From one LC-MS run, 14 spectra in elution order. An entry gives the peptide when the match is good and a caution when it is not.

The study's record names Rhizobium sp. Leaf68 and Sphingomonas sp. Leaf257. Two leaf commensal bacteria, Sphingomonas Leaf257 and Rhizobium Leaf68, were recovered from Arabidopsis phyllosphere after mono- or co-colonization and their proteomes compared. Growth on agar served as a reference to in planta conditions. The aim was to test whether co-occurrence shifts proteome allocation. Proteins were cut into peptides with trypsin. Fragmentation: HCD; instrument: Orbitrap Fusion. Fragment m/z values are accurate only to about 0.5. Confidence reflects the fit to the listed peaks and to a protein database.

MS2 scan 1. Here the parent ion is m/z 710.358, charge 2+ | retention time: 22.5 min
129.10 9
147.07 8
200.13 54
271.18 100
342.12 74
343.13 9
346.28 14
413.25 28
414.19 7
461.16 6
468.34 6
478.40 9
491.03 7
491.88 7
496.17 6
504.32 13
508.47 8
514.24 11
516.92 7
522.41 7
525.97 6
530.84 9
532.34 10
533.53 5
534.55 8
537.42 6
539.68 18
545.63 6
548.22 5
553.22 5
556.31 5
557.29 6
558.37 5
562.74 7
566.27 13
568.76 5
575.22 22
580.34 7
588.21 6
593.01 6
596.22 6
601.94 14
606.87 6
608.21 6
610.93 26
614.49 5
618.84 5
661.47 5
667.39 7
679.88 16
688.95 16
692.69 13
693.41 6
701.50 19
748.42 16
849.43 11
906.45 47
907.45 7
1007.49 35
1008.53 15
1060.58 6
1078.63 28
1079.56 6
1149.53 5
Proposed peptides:
1. [+43.0058]-GVAAATGTSEADAKK (0.90)
Precursor neutral mass: 1418.701 Da
Peaks accounted for:
y1-H2O+	129.10
y1+	147.07
b2+	200.13
b3+	271.18
b4+	342.12
y3+	346.28
b5+	413.25
b5+ M+1	414.19
y4+	461.16
y10++	504.32
b6+	514.24
y11-H2O++	530.84
y5+	532.34
y11++	539.68
b7-H2O+	553.22
y12-H2O++	566.27
y12++	575.22
y13-H2O++	601.94
y13++	610.93
y6+	661.47
prec-H2O++	701.50
y7+	748.42
y8+	849.43
y9+	906.45
y9+ M+1	907.45
y10+	1007.49
y10+ M+1	1008.53
y11-H2O+	1060.58
y11+	1078.63
y11+ M+1	1079.56
y12+	1149.53

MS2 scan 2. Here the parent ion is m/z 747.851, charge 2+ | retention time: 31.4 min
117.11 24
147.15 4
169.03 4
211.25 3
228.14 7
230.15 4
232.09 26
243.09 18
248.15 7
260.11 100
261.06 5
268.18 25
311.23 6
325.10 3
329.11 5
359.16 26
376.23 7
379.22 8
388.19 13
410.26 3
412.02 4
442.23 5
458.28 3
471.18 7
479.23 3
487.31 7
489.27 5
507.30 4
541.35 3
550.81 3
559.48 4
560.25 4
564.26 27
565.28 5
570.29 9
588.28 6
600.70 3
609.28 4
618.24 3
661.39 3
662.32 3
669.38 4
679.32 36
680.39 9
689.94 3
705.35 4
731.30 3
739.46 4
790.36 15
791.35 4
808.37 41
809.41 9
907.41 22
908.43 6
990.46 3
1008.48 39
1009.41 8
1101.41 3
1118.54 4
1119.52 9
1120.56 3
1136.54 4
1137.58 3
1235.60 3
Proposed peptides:
1. VC[+57.0215]VQTVEN[+0.9840]GQMTK (0.95)
Precursor neutral mass: 1493.687 Da
Peaks accounted for:
y1+	147.15
y2-H2O+	230.15
a2+	232.09
b2-NH3+	243.09
y2+	248.15
b2+	260.11
b3+	359.16
y3+	379.22
b4+	487.31
y4-H2O+	489.27
y4+	507.30
y5+	564.26
y5+ M+1	565.28
b5-H2O+	570.29
b5+	588.28
y6-H2O+	661.39
y6-NH3+	662.32
b6-H2O+	669.38
y6+	679.32
y6+ M+1	680.39
y7-H2O+	790.36
y7+	808.37
y7+ M+1	809.41
y8+	907.41
y8+ M+1	908.43
y9-H2O+	990.46
y9+	1008.48
y9+ M+1	1009.41
y10-H2O+	1118.54
y10-NH3+	1119.52
y10-NH3+ M+1	1120.56
y10+	1136.54
y10+ M+1	1137.58
y11+	1235.60

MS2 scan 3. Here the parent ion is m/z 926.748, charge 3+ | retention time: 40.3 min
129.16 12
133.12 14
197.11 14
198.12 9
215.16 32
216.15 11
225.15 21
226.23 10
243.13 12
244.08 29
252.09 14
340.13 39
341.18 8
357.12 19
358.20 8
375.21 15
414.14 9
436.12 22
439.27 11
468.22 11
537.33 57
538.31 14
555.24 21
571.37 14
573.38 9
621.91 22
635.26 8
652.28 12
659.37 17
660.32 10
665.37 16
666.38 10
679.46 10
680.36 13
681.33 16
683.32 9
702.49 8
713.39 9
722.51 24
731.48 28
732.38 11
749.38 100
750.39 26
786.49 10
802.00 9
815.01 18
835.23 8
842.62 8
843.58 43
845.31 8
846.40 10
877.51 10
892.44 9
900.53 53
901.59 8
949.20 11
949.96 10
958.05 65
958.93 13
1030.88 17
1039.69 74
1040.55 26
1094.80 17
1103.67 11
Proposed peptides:
1. ELDQSQYDNGGQNSTTFKPN[+0.9840]GSFSR (0.70)
Precursor neutral mass: 2777.222 Da
Peaks accounted for:
a2+	215.16
b2-H2O+	225.15
b2+	243.13
b3-H2O+	340.13
b4-H2O+	468.22
b5-H2O+	555.24
y10++	571.37
b5+	573.38
y11++	621.91
b12-H2O++	659.37
y12++	665.37
b6-H2O+	683.32
y13++	722.51
y14++	786.49
y15++	815.01
y16++	843.58
b7-H2O+ or y23+++	846.40
y17++	900.53
y18++	958.05
y19++	1039.69
y20++	1103.67

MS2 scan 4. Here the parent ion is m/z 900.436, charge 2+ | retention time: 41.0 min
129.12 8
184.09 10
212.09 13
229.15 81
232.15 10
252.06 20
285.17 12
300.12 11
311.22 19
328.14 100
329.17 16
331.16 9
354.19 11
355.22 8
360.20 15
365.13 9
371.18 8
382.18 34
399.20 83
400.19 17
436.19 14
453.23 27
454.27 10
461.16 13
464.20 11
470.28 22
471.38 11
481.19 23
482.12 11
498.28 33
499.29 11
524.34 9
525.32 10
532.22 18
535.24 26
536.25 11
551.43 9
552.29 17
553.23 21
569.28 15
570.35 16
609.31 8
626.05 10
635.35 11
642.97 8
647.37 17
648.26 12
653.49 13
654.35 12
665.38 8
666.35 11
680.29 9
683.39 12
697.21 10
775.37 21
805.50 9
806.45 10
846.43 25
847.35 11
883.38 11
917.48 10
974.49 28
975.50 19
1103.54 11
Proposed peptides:
1. NNVAVAGAEGAAQDATQGR (0.99)
Precursor neutral mass: 1798.857 Da
Peptide ends: one end was not made by the enzyme
Peaks accounted for:
b2-NH3+	212.09
b2+	229.15
y2+	232.15
a3+	300.12
b3-NH3+	311.22
b3+	328.14
y3+	360.20
a4+	371.18
b4-NH3+	382.18
b4+	399.20
b4+ M+1	400.19
y4+	461.16
a5+	470.28
b5-NH3+	481.19
b5+	498.28
b5+ M+1	499.29
y5+	532.22
b6-NH3+	552.29
b6+	569.28
b7-NH3+	609.31
y14-H2O++	642.97
y6+	647.37
b8-NH3+	680.29
y7+	775.37
y8+	846.43
y8+ M+1	847.35
b10+	883.38
y9+	917.48
y10+	974.49
y10+ M+1	975.50
y11+	1103.54

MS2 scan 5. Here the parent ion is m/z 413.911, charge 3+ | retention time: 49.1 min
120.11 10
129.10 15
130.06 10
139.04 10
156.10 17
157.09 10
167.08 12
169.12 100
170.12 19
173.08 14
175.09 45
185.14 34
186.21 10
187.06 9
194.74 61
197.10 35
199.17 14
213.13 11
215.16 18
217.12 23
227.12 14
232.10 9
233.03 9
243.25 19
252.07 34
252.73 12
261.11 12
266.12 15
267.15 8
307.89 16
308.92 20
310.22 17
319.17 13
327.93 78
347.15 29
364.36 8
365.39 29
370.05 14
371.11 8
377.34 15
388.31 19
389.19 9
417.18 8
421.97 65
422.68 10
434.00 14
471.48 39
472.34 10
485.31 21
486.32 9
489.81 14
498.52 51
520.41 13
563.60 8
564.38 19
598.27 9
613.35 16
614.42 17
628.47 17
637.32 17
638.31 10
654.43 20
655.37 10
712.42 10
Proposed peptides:
1. GGSPVILLN[+0.9840]GRR (0.99)
Precursor neutral mass: 1238.711 Da
Peaks accounted for:
y1+	175.09
y3++	194.74
y4++	252.07
y6++	365.39
y3+	388.31
y7++	421.97
y8++	471.48
y10++	563.60

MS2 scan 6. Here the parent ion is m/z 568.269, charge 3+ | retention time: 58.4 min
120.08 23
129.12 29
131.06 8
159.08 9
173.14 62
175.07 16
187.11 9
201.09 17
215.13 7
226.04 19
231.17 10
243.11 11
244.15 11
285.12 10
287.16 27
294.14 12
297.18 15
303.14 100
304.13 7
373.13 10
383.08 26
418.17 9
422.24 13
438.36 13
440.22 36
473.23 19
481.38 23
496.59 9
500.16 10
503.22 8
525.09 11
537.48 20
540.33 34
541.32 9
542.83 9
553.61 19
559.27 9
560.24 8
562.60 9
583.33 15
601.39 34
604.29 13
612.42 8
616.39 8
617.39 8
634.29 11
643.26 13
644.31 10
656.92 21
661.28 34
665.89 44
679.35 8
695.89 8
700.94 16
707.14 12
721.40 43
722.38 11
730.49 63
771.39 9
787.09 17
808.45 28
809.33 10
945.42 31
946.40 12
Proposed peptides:
1. [+43.0058]-SLEEGAKHFGWDQR (0.90)
Precursor neutral mass: 1701.785 Da
Peaks accounted for:
immonium F	120.08
b1+	131.06
immonium W	159.08
y1+	175.07
b2+	244.15
y2-H2O+	285.12
y2+	303.14
b3+	373.13
y3+	418.17
y7++	473.23
y8++	537.48
b5+	559.27
y10++	601.39
y4+	604.29
b11-H2O++	634.29
b11++ or y5-H2O+	643.26
y5+	661.28
y11++	665.89
b12++	700.94
y12-H2O++	721.40
y12++	730.49
y13++	787.09
y6+	808.45
y6+ M+1	809.33
y7+	945.42
y7+ M+1	946.40

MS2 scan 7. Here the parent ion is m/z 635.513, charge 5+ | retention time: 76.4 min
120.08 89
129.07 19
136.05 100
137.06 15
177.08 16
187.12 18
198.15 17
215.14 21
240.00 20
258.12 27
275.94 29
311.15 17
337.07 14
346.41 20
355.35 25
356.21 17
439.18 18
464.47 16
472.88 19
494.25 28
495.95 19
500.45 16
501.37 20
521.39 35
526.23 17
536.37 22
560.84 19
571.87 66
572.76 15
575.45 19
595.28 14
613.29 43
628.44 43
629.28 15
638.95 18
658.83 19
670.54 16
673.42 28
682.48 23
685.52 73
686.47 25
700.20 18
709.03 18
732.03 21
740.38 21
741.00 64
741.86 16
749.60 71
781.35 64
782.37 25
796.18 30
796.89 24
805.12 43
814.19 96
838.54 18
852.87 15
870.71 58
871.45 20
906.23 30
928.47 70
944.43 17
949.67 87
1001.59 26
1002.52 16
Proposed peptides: no confident match
Precursor neutral mass: 3172.529 Da

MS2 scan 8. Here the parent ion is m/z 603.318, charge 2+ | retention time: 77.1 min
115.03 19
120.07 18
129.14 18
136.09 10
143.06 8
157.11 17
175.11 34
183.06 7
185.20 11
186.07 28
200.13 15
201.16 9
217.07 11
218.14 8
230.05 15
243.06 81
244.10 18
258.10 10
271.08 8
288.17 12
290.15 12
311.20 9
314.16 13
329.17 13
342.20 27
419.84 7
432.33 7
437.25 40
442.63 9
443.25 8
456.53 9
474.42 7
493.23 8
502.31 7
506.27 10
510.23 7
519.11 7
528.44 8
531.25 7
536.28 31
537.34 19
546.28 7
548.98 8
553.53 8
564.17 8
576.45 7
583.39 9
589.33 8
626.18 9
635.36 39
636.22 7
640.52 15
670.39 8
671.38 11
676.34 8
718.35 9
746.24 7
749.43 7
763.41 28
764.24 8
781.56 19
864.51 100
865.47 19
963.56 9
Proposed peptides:
1. [+43.0058]-AAGVTQVVFDR (0.90)
Precursor neutral mass: 1204.621 Da
Peaks accounted for:
b1+	115.03
immonium F	120.07
y1-H2O+	157.11
y1+	175.11
b2+	186.07
b3+	243.06
y2+	290.15
a4+	314.16
b4+	342.20
y3+	437.25
b5+	443.25
y4+	536.28
y10++	546.28
y5+	635.36
y5+ M+1	636.22
b7+	670.39
y6+	763.41
y6+ M+1	764.24
y7+	864.51
y7+ M+1	865.47
y8+	963.56

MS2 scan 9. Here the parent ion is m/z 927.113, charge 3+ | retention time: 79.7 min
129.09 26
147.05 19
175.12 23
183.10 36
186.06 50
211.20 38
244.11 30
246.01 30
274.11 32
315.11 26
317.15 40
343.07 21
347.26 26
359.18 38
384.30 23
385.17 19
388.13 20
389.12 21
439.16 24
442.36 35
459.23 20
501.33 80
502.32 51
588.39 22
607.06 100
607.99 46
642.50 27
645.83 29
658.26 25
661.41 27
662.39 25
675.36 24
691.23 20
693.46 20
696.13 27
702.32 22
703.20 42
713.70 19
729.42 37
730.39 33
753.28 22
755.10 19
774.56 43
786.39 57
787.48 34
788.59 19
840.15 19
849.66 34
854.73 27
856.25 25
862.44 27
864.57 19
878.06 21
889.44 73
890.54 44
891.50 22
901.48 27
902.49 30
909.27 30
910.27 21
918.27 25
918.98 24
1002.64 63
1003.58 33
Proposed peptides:
1. ANMAADTTDTTETGDAPLIDLNEASIK isolated at M+1 (0.90)
Precursor neutral mass: 2778.317 Da (M+1 peak)
Peaks accounted for:
y1-H2O+	129.09
y1+	147.05
b2+	186.06
b3+	317.15
y3+	347.26
b4+	388.13
b5+	459.23
y11++	607.06
y12++	642.50
b7-NH3+	658.26
y6+	661.41
b7+	675.36
y7+	774.56
y8+	889.44
y8+ M+1	890.54
y9+	1002.64
y9+ M+1	1003.58

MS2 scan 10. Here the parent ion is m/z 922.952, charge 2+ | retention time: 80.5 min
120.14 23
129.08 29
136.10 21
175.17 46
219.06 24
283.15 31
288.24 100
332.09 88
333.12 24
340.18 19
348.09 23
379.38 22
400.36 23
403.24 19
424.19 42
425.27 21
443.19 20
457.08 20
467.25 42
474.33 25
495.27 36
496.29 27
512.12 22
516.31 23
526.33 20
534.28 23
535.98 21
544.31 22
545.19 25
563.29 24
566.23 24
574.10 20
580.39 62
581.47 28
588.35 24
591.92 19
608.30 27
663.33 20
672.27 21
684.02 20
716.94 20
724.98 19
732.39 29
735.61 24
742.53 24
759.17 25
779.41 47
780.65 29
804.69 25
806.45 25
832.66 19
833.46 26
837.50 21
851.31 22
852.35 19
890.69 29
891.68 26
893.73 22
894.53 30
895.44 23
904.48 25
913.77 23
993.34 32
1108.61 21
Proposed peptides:
1. LAM[+15.9949]YIQDVDNVYDLR isolated at M+1 (0.99)
Precursor neutral mass: 1843.889 Da (M+1 peak)
Peaks accounted for:
immonium Y	136.10
y1+	175.17
y2+	288.24
b3+	332.09
y3+	403.24
a4+	467.25
b4+	495.27
y4+	566.23
a5+	580.39
b5+	608.30
y6+	779.41
b7-H2O+	833.46
b7+	851.31
y7+	894.53
y8+	993.34
y9+	1108.61

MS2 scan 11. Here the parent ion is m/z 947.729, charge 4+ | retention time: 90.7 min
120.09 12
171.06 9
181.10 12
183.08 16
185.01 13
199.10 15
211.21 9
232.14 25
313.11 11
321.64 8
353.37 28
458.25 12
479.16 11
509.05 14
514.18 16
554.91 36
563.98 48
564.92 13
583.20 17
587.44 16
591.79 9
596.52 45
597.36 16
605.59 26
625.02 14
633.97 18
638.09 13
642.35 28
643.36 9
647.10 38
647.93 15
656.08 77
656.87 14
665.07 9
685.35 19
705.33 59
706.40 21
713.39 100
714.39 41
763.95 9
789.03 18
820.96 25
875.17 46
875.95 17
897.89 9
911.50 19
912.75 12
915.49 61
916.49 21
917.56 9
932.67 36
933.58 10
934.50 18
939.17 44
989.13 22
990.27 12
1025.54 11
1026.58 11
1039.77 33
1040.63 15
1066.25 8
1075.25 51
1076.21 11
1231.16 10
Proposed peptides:
1. RLDEQAPTNTTTPTLATLDGN[+0.9840]RVTGFTPLPNFDGR (0.90)
Precursor neutral mass: 3786.887 Da
Peaks accounted for:
immonium F	120.09
y2+	232.14
b5++	321.64
y6++	353.37
y8++	458.25
b4+	514.18
b10++	563.98
b5+	642.35
b5+ M+1	643.36
b12++	665.07
a6+	685.35
y6+	705.33
y6+ M+1	706.40
b6+	713.39
b6+ M+1	714.39
b14++	763.95
y16++	875.17
b8+	911.50
y8+	915.49
y8+ M+1	916.49
y17++	932.67
y18++	989.13
b9+	1025.54
y19++	1039.77
y20-H2O++	1066.25
y20++	1075.25

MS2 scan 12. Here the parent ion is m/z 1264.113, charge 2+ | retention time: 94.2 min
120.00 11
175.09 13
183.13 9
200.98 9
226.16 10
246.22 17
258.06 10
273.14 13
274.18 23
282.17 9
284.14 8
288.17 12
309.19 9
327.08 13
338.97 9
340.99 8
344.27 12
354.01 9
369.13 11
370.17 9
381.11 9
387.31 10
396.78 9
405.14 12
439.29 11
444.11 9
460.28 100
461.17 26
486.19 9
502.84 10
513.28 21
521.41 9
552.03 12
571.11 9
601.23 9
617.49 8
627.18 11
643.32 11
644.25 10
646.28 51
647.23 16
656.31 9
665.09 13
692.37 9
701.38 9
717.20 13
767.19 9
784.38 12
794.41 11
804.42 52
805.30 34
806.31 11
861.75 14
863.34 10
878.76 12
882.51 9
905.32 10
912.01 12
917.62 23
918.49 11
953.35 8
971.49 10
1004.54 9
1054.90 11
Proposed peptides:
1. VGTLC[+57.0215]IGQAASM[+15.9949]GSFLLSAGEPGMR isolated at M+1 (0.90)
Precursor neutral mass: 2526.211 Da (M+1 peak)
Peaks accounted for:
immonium F	120.00
y1+	175.09
b3+	258.06
y2-H2O+	288.17
y4+	460.28
y4+ M+1	461.17
b5-H2O+	513.28
y6+	646.28
y6+ M+1	647.23
b7+	701.38
y7+	717.20
y8+	804.42
y8+ M+1	805.30
b9-H2O+	882.51
b10+	971.49

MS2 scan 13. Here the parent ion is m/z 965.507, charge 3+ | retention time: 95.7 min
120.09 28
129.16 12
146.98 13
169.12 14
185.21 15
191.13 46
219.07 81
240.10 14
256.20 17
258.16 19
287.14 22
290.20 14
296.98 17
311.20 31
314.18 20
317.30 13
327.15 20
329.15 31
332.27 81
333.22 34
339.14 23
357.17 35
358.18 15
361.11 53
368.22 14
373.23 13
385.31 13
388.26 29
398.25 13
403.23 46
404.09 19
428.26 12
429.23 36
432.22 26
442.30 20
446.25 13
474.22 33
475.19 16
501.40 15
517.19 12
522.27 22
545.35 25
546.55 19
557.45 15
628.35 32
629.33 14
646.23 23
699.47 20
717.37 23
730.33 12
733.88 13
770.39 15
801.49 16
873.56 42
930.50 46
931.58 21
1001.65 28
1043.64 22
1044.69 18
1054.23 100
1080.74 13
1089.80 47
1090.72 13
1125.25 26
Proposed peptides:
1. AFIAAATAAPFSISQAAFN[+0.9840]SVAGTVRPEK (0.75)
2. AFIAAATAAPFSISQ[+0.9840]AAFNSVAGTVRPEK (0.15)
Precursor neutral mass: 2893.499 Da
Peaks accounted for for the leading candidate:
immonium F	120.09
y1+	146.98
a2+	191.13
b2+	219.07
y2-H2O+	258.16
b3-H2O+	314.18
b3+	332.27
y3+	373.23
b4+	403.23
y8++	429.23
a5+	446.25
b5+	474.22
y10++	522.27
b6+	545.35
y5+	628.35
y5+ M+1	629.33
b7+	646.23
b8+	717.37
b9-H2O+	770.39
y10+	1043.64
y10+ M+1	1044.69
y20++	1054.23
y21++	1089.80
y22++ or b24-H2O++	1125.25

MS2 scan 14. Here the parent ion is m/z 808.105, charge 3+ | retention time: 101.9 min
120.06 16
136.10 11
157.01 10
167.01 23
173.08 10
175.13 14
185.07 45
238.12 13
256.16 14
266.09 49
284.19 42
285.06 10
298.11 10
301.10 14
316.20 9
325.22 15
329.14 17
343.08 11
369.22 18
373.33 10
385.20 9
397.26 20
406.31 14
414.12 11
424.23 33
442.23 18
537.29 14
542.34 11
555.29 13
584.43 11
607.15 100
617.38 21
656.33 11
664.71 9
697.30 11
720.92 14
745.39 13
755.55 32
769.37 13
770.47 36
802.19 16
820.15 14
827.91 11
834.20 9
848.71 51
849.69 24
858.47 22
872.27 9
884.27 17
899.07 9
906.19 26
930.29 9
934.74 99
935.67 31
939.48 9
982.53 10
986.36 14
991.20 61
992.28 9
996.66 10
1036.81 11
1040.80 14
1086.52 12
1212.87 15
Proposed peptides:
1. GTPSVIGN[+0.9840]GVVLDPWALKAEIER (0.95)
Precursor neutral mass: 2421.293 Da
Peaks accounted for:
y1+	175.13
b3-H2O+	238.12
b3+	256.16
b4-H2O+	325.22
b4+	343.08
y6++	373.33
b5-H2O+	424.23
b5+	442.23
b6-H2O+	537.29
b6+	555.29
y10++	607.15
y5+	617.38
y11++	664.71
y12++	720.92
y6+	745.39
y21+++	755.55
y13++	770.47
prec-H2O+++	802.19
y14++	820.15
y15++	848.71
y7+	858.47
y16++	906.19
y17++	934.74
b19++	939.48
b11+	982.53
y18++	991.20
y19++	1040.80
y10+	1212.87